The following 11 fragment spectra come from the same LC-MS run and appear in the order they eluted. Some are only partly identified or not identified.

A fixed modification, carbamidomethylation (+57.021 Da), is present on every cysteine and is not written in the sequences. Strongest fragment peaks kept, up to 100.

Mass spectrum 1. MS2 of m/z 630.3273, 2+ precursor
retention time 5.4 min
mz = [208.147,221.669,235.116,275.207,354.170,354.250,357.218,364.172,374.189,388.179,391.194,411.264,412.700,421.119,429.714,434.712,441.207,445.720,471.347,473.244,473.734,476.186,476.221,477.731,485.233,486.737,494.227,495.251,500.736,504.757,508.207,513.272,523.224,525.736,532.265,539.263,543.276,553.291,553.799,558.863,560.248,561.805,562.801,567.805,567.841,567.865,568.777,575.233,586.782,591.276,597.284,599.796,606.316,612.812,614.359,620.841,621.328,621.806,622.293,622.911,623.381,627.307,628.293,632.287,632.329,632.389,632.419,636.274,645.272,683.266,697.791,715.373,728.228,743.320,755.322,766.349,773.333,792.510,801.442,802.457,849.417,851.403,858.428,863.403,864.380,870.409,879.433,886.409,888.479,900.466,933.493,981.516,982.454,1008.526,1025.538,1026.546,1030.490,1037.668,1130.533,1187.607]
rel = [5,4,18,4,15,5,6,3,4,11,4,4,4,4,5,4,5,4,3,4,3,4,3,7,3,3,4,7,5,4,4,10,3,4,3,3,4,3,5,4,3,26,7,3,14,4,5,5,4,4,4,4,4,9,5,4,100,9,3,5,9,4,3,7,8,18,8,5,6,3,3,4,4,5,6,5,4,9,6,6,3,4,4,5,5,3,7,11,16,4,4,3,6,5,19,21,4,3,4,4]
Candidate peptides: {"HPHSGEQLNLK": 0.95}
Mods: none
Theoretical neutral mass: 1258.6418 Da
Intensity explained: 46%
Backbone bonds with an ion: 8 of 10
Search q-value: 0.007
Fragment ions: 235.116 [b2+], 354.170 [b3-H2O+], 357.218 [y3-NH3+], 434.712 [b8-H2O++], 441.207 [b4-H2O+], 485.233 [internal-EQLN], 500.736 [b9++], 504.757 [y9-NH3++], 513.272 [y9++], 553.291 [y10-NH3++], 561.805 [y10++], 621.328 [prec-H2O++], 621.806 [prec-NH3++], 636.274 [internal-PHSGEQ], 645.272 [b6+], 755.322 [b7-H2O+], 773.333 [b7+], 801.442 [y7+], 886.409 [b8+], 888.479 [y8+], 982.454 [b9-H2O+], 1008.526 [y9-NH3+], 1025.538 [y9+], 1026.546 [y9+ M+1]

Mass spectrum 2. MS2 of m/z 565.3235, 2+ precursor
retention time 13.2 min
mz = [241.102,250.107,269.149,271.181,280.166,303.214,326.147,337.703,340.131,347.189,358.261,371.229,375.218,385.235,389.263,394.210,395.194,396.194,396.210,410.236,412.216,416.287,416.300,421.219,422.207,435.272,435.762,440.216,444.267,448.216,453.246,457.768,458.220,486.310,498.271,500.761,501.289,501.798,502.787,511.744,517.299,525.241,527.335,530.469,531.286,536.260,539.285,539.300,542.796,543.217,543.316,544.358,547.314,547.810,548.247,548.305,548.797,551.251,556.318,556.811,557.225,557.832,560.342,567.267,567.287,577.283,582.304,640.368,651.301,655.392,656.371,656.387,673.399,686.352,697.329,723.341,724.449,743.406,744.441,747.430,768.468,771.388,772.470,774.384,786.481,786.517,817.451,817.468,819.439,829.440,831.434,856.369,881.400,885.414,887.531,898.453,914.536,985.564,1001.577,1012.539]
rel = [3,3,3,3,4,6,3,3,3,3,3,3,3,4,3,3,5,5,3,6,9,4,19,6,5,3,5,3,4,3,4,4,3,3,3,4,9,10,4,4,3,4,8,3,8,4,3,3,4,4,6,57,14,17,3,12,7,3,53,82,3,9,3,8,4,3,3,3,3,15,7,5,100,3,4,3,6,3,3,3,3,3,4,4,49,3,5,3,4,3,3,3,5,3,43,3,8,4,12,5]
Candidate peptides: {"QNTLEQLKR": 0.98}
Mods: none
Theoretical neutral mass: 1128.6251 Da
Intensity explained: 58%
Backbone bonds with an ion: 7 of 8
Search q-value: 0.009
Fragment ions: 303.214 [y2+], 326.147 [b3-H2O+], 385.235 [y6-NH3++], 416.300 [y3+], 435.272 [y7-H2O++], 435.762 [y7-NH3++], 440.216 [b4-NH3+], 444.267 [y7++], 501.289 [y8++], 527.335 [y4-NH3+], 544.358 [y4+], 556.318 [prec-H2O++], 556.811 [prec-NH3++], 655.392 [y5-H2O+], 656.371 [y5-NH3+], 673.399 [y5+], 768.468 [y6-H2O+], 786.481 [y6+], 887.531 [y7+], 1001.577 [y8+]

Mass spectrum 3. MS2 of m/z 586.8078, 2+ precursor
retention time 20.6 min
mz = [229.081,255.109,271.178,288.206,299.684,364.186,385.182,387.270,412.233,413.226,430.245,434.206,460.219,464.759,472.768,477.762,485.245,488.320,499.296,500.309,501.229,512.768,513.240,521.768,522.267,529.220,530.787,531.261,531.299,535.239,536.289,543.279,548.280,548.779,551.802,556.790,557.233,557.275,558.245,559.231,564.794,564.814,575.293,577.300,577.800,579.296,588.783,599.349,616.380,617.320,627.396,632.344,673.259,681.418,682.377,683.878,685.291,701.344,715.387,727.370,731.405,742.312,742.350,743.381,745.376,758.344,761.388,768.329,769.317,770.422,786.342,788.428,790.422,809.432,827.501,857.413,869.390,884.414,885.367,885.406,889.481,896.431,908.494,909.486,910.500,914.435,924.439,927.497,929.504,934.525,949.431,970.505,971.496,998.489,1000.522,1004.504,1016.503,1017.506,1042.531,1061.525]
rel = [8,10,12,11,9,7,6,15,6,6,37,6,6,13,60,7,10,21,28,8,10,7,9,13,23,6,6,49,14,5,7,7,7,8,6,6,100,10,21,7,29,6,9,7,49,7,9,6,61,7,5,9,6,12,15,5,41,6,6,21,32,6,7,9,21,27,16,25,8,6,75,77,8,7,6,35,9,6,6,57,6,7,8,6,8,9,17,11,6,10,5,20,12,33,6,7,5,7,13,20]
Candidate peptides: no peptide assigned

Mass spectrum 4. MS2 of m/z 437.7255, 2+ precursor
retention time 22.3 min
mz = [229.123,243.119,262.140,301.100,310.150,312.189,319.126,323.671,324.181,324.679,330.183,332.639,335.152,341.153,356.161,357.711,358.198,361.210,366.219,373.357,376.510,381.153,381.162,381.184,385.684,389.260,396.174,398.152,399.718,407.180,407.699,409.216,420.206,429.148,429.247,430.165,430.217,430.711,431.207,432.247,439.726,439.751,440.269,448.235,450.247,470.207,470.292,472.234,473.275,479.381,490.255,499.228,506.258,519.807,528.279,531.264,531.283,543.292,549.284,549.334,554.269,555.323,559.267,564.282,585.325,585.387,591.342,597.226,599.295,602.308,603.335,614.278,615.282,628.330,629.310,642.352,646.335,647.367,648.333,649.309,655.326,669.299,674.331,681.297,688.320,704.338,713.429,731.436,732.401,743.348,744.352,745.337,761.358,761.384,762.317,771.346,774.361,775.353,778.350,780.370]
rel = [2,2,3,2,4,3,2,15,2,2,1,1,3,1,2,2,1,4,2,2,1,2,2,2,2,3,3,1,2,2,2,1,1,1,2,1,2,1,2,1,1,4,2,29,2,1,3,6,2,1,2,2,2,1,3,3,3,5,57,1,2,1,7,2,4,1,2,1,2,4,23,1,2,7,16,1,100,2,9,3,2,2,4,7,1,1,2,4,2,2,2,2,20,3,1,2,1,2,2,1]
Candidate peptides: {"IDPTLCR": 0.90}
Mods: only the fixed ones
Theoretical neutral mass: 873.4378 Da
Intensity explained: 54%
Backbone bonds with an ion: 5 of 6
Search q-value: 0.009
Fragment ions: 323.671 [y5++], 335.152 [y2+], 381.184 [y6++], 409.216 [b4-H2O+], 431.207 [y3-NH3+], 448.235 [y3+], 531.264 [y4-H2O+], 549.284 [y4+], 628.330 [y5-H2O+], 629.310 [y5-NH3+], 646.335 [y5+], 743.348 [y6-H2O+], 761.358 [y6+]

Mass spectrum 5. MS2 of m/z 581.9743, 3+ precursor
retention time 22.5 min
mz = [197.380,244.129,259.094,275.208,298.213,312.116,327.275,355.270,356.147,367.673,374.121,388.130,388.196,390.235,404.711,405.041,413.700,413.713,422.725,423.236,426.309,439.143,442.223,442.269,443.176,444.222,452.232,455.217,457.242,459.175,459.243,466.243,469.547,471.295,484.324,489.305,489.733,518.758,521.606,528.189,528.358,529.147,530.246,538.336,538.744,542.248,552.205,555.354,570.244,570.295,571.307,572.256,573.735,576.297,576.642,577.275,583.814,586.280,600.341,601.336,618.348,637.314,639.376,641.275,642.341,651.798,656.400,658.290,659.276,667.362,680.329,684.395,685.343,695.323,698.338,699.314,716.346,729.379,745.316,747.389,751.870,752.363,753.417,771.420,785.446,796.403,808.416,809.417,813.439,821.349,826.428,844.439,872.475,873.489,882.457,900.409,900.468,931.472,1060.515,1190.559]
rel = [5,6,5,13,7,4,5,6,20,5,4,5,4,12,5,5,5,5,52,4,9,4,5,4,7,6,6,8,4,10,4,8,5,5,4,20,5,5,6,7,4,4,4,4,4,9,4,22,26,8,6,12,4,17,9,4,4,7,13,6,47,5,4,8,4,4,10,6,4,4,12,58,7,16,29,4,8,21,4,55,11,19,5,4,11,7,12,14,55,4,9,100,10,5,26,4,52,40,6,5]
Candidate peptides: no confident match

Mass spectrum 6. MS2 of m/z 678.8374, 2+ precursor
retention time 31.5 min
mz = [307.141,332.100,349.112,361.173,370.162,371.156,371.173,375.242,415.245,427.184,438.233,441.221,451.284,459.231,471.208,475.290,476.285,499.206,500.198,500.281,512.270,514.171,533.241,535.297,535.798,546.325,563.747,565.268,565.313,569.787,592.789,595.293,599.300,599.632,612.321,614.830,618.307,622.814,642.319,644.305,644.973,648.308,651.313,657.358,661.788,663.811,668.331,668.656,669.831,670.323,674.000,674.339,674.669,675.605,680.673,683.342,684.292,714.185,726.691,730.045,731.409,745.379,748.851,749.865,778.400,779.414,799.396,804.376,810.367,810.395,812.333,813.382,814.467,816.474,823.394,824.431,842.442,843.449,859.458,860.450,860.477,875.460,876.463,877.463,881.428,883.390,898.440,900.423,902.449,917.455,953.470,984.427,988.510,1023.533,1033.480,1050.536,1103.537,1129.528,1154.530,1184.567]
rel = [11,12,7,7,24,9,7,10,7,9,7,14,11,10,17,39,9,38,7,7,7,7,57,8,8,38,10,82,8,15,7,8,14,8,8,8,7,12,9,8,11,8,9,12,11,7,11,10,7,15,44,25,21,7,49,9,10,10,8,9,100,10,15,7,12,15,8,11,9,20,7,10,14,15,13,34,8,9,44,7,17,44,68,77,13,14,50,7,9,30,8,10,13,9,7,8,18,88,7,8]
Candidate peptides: {"NLPDIRDPECK": 0.35, "none of these": 0.65}
Fragment ions: 307.141 [y2+], 459.231 [y7++], 533.241 [y4+], 535.297 [b5-H2O+], 565.268 [y9++], 669.831 [prec-H2O++], 670.323 [prec-NH3++], 804.376 [y6+], 824.431 [b7+], 900.423 [y7-NH3+], 917.455 [y7+], 1033.480 [b9-NH3+], 1050.536 [b9+], 1129.528 [y9+]

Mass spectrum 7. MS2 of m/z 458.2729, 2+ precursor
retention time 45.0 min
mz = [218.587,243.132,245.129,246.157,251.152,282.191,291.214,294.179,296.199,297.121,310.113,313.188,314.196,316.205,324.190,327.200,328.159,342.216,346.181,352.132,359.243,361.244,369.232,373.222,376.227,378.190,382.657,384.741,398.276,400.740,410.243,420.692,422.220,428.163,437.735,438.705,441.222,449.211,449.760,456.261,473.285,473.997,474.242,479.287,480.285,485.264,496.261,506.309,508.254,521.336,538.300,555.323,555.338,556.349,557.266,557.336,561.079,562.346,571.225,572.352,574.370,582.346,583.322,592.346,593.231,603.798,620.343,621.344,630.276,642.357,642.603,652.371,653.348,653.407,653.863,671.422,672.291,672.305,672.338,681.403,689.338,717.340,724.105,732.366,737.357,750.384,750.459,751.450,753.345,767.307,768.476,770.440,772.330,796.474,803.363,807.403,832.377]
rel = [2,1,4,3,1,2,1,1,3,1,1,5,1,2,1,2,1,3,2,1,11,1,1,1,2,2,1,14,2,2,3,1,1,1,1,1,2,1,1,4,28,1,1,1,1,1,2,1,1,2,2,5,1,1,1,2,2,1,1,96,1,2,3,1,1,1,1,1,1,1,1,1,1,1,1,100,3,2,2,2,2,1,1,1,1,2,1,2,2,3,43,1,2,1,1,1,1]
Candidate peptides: {"FPVVNIAR": 0.95}
Mods: none
Theoretical neutral mass: 914.5338 Da
Intensity explained: 75%
Backbone bonds with an ion: 6 of 7
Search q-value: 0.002
Fragment ions: 245.129 [b2+], 246.157 [y2+], 296.199 [internal-PVV], 313.188 [internal-VVN], 316.205 [a3+], 342.216 [y3-NH3+], 359.243 [y3+], 376.227 [y7-NH3++], 384.741 [y7++], 410.243 [internal-PVVN], 449.760 [prec-NH3++], 456.261 [y4-NH3+], 473.285 [y4+], 555.323 [y5-NH3+], 572.352 [y5+], 671.422 [y6+], 751.450 [y7-NH3+], 768.476 [y7+]

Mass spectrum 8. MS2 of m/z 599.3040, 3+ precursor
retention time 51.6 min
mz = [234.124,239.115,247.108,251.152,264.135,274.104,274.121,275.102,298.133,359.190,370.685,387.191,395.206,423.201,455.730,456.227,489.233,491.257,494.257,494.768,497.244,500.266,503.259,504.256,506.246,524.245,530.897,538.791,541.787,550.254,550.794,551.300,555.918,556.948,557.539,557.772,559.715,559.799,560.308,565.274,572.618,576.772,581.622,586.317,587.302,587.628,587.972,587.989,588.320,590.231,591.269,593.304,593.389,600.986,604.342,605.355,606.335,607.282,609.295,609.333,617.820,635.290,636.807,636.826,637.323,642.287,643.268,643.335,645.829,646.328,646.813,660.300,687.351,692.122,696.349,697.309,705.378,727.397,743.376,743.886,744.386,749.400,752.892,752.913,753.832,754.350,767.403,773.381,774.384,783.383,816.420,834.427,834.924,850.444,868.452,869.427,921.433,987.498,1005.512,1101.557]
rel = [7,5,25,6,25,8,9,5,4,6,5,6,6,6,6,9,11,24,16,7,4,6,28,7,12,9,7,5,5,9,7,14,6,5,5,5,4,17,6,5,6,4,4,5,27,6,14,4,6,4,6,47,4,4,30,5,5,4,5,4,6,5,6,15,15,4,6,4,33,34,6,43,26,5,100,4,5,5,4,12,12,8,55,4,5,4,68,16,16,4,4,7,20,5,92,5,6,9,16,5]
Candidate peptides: no reliable match

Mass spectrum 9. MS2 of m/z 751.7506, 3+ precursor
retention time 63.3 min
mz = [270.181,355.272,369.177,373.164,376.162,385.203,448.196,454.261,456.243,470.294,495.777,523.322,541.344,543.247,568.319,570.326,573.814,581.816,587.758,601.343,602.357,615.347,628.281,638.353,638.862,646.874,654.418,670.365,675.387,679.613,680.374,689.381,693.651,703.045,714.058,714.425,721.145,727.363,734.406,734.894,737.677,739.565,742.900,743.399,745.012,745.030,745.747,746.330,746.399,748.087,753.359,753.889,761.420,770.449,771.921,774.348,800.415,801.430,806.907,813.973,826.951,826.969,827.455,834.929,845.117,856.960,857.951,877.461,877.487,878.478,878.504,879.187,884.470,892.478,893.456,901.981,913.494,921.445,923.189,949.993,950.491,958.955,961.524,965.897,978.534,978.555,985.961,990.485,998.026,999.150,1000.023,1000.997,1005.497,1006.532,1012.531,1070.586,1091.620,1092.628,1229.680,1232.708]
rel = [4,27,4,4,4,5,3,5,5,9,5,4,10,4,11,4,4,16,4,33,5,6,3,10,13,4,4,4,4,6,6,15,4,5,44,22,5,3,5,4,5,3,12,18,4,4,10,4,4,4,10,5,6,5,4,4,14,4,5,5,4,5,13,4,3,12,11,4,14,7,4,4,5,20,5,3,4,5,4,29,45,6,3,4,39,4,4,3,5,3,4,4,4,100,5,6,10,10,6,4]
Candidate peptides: unidentified

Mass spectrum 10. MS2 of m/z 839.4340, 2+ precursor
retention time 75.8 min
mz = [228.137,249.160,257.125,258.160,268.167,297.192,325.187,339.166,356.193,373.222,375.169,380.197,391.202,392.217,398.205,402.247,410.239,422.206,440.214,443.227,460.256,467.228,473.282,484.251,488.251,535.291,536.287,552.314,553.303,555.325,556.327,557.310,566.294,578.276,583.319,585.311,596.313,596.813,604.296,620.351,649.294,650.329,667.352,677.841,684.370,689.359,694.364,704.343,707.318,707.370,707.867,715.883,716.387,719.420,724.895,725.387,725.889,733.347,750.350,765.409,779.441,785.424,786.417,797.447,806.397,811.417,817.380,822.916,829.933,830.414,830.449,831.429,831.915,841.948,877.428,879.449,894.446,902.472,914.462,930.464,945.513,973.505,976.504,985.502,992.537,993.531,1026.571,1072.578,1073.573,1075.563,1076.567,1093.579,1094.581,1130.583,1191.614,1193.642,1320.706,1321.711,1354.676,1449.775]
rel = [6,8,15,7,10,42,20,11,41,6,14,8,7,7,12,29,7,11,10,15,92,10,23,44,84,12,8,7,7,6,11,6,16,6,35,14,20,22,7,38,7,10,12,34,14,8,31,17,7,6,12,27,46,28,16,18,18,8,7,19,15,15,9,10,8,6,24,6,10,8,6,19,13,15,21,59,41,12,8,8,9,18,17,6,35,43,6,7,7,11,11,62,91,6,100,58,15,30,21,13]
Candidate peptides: not identified
Part of the spectrum fits: WVDGFVVAVEADSSAK, charge 2, m/z 840.42; its peaks: 392.217 [y4+], 578.276 [y6+], 704.343 [b6+], 707.318 [y7+], 877.428 [y9+], 1075.563 [y11+]

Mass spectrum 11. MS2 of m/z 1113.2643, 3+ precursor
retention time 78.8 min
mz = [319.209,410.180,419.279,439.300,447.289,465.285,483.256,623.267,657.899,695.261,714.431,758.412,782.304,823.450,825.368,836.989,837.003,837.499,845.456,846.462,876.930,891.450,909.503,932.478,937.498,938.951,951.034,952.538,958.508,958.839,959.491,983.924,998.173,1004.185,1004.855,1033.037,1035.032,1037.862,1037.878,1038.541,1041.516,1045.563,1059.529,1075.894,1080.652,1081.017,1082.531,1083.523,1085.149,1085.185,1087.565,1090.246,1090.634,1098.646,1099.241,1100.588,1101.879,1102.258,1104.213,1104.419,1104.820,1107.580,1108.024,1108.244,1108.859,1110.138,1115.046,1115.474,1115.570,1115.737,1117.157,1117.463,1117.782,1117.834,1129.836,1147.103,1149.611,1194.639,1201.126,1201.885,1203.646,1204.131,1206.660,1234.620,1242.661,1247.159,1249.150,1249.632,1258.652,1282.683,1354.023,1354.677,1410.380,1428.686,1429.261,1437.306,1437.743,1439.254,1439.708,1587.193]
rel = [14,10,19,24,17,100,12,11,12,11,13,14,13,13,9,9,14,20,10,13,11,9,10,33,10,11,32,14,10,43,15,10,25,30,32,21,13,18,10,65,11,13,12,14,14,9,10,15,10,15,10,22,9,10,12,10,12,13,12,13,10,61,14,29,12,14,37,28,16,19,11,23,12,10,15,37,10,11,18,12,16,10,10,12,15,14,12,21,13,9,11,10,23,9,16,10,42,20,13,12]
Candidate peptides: no reliable match

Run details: Material from Adineta vaga was analysed. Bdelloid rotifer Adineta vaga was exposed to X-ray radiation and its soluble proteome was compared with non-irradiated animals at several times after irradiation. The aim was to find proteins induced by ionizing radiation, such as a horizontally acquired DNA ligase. Sample conditions: material: whole animal soluble protein extract. enzyme=trypsin. What were the spectra measured on? timsTOF Pro.